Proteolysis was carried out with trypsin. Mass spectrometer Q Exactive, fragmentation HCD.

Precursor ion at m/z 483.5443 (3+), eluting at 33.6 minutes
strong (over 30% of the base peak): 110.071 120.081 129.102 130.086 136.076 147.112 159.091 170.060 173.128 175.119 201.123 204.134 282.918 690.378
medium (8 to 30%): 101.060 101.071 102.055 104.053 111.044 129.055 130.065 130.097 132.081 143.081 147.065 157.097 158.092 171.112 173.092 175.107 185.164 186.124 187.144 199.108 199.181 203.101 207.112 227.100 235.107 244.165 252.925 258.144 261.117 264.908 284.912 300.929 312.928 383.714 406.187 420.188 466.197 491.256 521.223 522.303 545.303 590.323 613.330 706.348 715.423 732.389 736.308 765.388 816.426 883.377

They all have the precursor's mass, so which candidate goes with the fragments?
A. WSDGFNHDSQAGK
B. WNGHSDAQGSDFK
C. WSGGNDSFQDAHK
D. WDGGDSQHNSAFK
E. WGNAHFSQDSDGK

Which one? E, WGNAHFSQDSDGK. The b and y ion matches total 2 for A, 1 for B, 1 for C, 1 for D and 6 for E.

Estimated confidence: 0.99
Peak assignments: 147.112 (y(1)); 204.134 (y(2)); 521.223 (y(5)); 261.117 (y(5)²⁺); 736.308 (y(7)); 883.377 (y(8)); 129.102 (y(1)-H2O); 130.086 (y(1)-NH3); 186.124 (y(2)-H2O); 101.071 (imm(Q)); 110.071 (imm(H)); 120.081 (imm(F)); 159.091 (imm(W))